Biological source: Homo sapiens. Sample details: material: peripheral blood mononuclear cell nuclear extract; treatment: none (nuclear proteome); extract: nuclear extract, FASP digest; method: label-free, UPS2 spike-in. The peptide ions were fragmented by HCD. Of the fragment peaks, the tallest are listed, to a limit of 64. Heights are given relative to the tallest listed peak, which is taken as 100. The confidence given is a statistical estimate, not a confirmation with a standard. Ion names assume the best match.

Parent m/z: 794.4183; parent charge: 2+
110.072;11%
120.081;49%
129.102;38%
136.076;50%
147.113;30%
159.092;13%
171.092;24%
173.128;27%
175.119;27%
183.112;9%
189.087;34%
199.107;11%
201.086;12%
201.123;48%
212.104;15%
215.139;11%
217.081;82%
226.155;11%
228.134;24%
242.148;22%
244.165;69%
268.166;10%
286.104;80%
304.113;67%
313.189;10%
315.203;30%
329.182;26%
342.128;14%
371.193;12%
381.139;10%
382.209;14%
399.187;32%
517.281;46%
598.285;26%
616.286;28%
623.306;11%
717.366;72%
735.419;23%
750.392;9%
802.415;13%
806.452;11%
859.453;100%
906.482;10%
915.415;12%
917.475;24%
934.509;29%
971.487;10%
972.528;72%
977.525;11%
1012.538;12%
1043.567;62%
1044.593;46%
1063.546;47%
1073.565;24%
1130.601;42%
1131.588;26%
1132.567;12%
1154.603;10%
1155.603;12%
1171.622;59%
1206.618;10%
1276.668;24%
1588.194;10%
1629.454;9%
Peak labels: y8+ at 859.453; b2+ at 217.081; b3-H2O+ at 286.104; y9+ at 972.528; y2+ at 244.165; b3+ at 304.113; y10+ at 1043.567; y11+ at 1171.622; int. SI at 201.123; y5+ at 517.281; y1-H2O+ at 129.102; a2+ at 189.087; b4-H2O+ at 399.187; y1+ at 147.113; y3+ at 315.203; b6+ at 616.286; int. SI-CO at 173.128; int. SIQ at 329.182; b6-H2O+ at 598.285; int. IQ at 242.148; y7+ at 802.415; imm(W) at 159.092; y11-NH3+ 13C at 1155.603; y2-H2O+ at 226.155; int. IQA at 313.189; y11-NH3+ at 1154.603; int. SI-H2O at 183.112
Possible identities:
  SESIQALGWVAMAPK, firm, 99%
Modified residues: none; Formula: C71H114N18O21S; Precursor mass error: +5.9 ppm; Matched intensity: 58%; Protein: Adenylyl cyclase-associated protein 1 (CAP1, Q01518); Position in protein: 135-149; Organism: Homo sapiens; Precursor neutral mass: 1586.822 Da; Stretches of unproven order: S1-E2, W9-V10, A11-M12